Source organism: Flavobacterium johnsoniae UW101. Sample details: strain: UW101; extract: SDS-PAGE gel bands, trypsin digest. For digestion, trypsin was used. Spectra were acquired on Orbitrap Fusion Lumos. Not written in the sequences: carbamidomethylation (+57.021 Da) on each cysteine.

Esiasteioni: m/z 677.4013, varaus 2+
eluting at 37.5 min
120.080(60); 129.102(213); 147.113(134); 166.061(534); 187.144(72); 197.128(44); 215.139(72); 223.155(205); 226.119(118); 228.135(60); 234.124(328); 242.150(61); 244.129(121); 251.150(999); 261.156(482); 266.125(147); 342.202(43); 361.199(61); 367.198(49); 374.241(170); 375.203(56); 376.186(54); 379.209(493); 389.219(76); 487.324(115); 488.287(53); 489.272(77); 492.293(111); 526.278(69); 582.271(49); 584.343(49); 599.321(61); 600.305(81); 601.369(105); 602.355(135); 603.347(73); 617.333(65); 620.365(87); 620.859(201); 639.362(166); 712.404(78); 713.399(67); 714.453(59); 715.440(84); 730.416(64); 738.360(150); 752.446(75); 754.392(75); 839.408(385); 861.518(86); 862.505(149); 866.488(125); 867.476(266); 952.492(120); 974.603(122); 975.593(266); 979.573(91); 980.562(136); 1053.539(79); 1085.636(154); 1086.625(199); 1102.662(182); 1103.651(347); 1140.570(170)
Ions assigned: y1+ = 147.113, y2+ = 261.156, y3+ = 374.241, y4+ = 487.324, y5+ = 602.355, y6+ = 715.440, y7+ = 862.505, y8+ = 975.593, y9+ = 1103.651, y10++ = 620.859, b2+ = 251.150, b3+ = 379.209, b4+ = 492.293, b5+ = 639.362, b6+ = 752.446, b7+ = 867.476, b8+ = 980.562, y1-H2O+ = 129.102, y2-NH3+ = 244.129, y9-NH3+ = 1086.625, b3-H2O+ = 361.199, a2+ = 223.155, IN internal = 228.135, QL internal = 242.150, HQ internal = 266.125, IN(+0.98)L internal = 342.202, FIN(+0.98) internal = 376.186, QLF internal = 389.219, LFIN(+0.98) internal = 489.272, HQLF internal = 526.278, imm. F = 120.080
Best hit: IHQLFIN(+0.98)LINK
Conf.: high, 95%
PTMs: deamidation on N7
Calculated monoisotopic mass: 1352.7816 Da
Precursor error: +4.7 ppm
Intensity explained: 60%
Bonds covered: 10 of 10
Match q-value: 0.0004
Protein match: PKD domain containing protein (Fjoh_0603, A5FMD3)
Protein's organism: Flavobacterium johnsoniae
Observed mass: 1352.788 Da